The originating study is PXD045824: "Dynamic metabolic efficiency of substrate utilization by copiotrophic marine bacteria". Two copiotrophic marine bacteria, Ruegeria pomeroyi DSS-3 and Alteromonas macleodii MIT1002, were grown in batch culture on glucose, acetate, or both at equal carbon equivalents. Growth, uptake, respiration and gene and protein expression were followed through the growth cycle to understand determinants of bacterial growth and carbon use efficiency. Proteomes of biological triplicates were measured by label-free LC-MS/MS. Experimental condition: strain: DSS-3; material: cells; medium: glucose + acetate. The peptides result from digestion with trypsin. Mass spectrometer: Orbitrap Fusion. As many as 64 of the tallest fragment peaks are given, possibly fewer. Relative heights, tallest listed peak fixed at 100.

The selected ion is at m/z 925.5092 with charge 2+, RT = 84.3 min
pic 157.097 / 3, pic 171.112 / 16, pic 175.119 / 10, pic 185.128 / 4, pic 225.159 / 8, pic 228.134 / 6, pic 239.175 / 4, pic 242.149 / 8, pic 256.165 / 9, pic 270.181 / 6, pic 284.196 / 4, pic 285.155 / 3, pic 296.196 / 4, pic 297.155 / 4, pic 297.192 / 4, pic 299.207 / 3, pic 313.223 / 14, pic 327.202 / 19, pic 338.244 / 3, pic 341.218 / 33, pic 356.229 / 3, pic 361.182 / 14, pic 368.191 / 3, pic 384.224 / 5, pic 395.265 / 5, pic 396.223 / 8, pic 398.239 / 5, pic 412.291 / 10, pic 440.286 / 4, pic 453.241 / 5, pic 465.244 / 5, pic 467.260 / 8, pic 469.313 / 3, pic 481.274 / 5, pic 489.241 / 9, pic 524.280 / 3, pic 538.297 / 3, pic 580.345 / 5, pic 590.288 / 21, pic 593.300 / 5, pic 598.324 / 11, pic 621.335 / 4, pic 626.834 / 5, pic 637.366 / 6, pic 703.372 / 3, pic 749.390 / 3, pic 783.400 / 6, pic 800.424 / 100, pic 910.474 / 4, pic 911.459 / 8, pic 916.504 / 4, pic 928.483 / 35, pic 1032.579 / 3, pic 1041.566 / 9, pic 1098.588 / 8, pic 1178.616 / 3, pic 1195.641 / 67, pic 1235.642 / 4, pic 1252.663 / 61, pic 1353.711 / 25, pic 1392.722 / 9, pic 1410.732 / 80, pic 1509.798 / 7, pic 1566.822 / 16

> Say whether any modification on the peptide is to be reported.
No, none.

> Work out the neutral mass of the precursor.
Neutral mass = 2 × (m/z − 1.00728) = 1849.004 Da.

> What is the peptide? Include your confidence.
VAIGVGTGPGLQPITQGER
Chance of being right: 99%

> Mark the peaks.
175.12 -> y1 +R; 361.18 -> y3 +GE; 489.24 -> y4 +Q; 590.29 -> y5 +T; 703.37 -> y6 +I; 800.42 -> y7 +P; 928.48 -> y8 +Q; 1041.57 -> y9 +L; 1098.59 -> y10 +G; 1195.64 -> y11 +P; 598.32 -> y11++; 1252.66 -> y12 +G; 626.83 -> y12++; 1353.71 -> y13 +T; 1410.73 -> y14 +G; 1509.80 -> y15 +V; 1566.82 -> y16 +G; 171.11 -> b2 +VA; 284.20 -> b3 +I; 341.22 -> b4 +G; 440.29 -> b5 +V; 783.40 -> y7-NH3; 910.47 -> y8-H2O; 911.46 -> y8-NH3; 1178.62 -> y11-NH3; 1235.64 -> y12-NH3; 1392.72 -> y14-H2O; 580.35 -> b7-H2O; 637.37 -> b8-H2O; 1032.58 -> b12-H2O; 313.22 -> a4; 412.29 -> a5; 916.50 -> precursor-H2O++; 157.10 -> int. GV; 185.13 -> int. AI; 242.15 -> int. LQ; 270.18 -> int. IGV; 327.20 -> int. IGVG; 396.22 -> int. PGLQ

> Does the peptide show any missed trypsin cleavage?
It has none.

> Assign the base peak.
The peak at m/z 800.424 is assigned to y7, which represents the last 7 residues (PITQGER), charge 1+.

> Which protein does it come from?
Microcystin dependent protein, putative (SPO0483, Q5LW60, Ruegeria pomeroyi), residues 90 to 108.